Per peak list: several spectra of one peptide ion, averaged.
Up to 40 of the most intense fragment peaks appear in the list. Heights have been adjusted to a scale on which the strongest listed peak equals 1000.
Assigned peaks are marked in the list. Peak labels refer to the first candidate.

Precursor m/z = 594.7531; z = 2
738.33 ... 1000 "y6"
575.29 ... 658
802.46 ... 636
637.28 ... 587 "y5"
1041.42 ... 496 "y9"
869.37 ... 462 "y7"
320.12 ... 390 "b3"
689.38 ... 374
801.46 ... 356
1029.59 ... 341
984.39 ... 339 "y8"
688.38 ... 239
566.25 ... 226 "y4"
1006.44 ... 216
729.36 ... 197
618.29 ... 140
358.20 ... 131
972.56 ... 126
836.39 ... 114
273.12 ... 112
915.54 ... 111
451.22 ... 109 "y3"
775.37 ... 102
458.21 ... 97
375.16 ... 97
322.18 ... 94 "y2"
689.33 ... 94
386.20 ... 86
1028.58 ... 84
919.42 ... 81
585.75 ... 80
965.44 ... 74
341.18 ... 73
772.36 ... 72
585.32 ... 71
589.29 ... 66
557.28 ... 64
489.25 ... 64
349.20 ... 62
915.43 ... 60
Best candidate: FGDMTADEFR
Probability: 99%
Also possible: none
PTMs: none | Elemental formula: C51H73N13O18S | Theoretical neutral mass: 1187.4917 Da | Bonds covered: 8 of 9

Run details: Biological source: Zea mays. Spectra were acquired by CID fragmentation.